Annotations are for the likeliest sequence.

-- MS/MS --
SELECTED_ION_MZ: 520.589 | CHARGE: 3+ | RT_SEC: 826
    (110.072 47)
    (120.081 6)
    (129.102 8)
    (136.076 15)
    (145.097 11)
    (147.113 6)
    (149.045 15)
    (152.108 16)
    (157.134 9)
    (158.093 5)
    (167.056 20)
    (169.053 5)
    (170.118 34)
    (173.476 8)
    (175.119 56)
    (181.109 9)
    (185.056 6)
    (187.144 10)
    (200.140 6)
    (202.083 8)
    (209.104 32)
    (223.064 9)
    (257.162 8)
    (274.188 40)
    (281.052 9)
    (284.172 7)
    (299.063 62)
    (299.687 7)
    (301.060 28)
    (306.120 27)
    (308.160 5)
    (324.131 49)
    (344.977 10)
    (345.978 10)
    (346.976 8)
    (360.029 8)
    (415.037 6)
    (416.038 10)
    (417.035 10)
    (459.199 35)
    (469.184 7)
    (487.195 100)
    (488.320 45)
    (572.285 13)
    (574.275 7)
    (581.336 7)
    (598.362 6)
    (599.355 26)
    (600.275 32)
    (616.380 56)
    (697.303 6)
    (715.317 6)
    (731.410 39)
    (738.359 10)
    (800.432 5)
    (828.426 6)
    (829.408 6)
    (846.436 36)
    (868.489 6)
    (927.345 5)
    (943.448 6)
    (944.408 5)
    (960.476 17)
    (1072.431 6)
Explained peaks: [(110.07, "immonium H"), (136.08, "immonium Y"), (158.09, "y1-NH3"), (175.12, "y1"), (181.11, "a2"), (209.10, "b2"), (257.16, "y2-NH3"), (274.19, "y2"), (306.12, "b3-H2O"), (324.13, "b3"), (459.20, "a4"), (469.18, "b4-H2O"), (487.20, "b4"), (488.32, "y3"), (572.29, "a5"), (599.36, "y4-NH3"), (600.28, "b5"), (616.38, "y4"), (697.30, "b6-NH3"), (731.41, "y5"), (828.43, "y6-H2O"), (829.41, "y6-NH3"), (846.44, "y6"), (927.35, "b8-NH3"), (943.45, "y7-NH3"), (960.48, "y7"), (1072.43, "b9")]
Putative peptide: HADYLNDDQK[hydroxyisobutyryl]VR
ID confidence: strong, 90%
Alternative assignments: nothing close
Modifications: hydroxyisobutyrylation on K10
Theoretical neutral mass: 1558.7376 Da
Bonds covered: 10 of 11
Protein match: Unconventional myosin-Va (Myo5a, Q99104)
Protein positions: 1517-1528
Species: Mus musculus
Order not shown by the fragments: H1-A2

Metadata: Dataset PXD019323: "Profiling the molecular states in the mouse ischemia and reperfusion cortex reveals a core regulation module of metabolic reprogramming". Sample species: Mus musculus. The protein sample was treated with trypsin for digestion. Fragmentation by HCD; spectra measured on Q Exactive Plus.